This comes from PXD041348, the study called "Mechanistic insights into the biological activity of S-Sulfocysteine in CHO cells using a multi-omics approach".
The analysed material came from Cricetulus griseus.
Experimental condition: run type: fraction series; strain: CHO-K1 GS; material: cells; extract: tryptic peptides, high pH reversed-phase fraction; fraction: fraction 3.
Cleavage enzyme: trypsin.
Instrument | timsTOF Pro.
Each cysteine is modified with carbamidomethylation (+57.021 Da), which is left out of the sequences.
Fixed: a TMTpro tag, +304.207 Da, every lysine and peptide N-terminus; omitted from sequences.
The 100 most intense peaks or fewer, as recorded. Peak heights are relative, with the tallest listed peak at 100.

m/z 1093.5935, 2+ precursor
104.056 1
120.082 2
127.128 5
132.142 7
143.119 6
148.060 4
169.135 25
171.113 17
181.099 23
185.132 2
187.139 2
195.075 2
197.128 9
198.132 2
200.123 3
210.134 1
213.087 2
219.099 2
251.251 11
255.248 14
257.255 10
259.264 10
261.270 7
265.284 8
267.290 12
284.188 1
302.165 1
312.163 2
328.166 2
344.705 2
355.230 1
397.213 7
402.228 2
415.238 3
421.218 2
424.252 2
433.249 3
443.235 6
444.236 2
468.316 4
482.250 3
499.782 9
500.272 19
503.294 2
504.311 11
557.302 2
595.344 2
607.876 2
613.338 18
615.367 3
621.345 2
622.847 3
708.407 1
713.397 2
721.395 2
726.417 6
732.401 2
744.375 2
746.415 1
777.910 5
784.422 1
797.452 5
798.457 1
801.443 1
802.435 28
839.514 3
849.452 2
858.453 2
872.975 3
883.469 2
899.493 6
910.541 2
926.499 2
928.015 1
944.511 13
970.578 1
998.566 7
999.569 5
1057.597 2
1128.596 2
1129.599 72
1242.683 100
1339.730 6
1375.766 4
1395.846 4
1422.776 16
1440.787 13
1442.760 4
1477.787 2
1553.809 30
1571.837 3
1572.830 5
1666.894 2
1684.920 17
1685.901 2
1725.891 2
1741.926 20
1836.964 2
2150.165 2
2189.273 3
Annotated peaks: 127.13 -> reporter, 132.14 -> reporter, 143.12 -> IG-28 internal, 148.06 -> y1, 169.14 -> PV-28 internal, 171.11 -> IG internal, 197.13 -> PV internal, 198.13 -> PV internal isotope, 219.10 -> y2, 415.24 -> MIGL internal, 443.24 -> MLPT internal, 444.24 -> MLPT internal isotope, 504.31 -> b2, 613.34 -> PTMIGL internal, 615.37 -> y6, 746.42 -> y7, 784.42 -> b5-18, 802.44 -> b5, 899.49 -> b6, 926.50 -> y9-18, 944.51 -> y9, 998.57 -> b7, 999.57 -> b7 isotope, 1057.60 -> y10, 1129.60 -> b8, 1242.68 -> b9, 1339.73 -> b10, 1422.78 -> b11-18, 1440.79 -> b11, 1553.81 -> b12-18, 1571.84 -> b12, 1572.83 -> b12 isotope, 1666.89 -> b13-18, 1684.92 -> b13, 1741.93 -> b14
Leading candidate: AQPSNPVMLPTMIGLLAE
Assignment confidence: 0.99
Modifications: only the fixed ones
Elemental formula: C91[13C]7H165N21[15N]2O28S2
Mass error: -4.0 ppm
Intensity explained: 65%
Bonds covered: 13 of 17
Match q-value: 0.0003
Source protein: D-3-phosphoglycerate dehydrogenase (Phgdh, G3HP75)
Protein's organism: Cricetulus griseus
Order not fixed by the main ion series: A1-Q2, P3-N5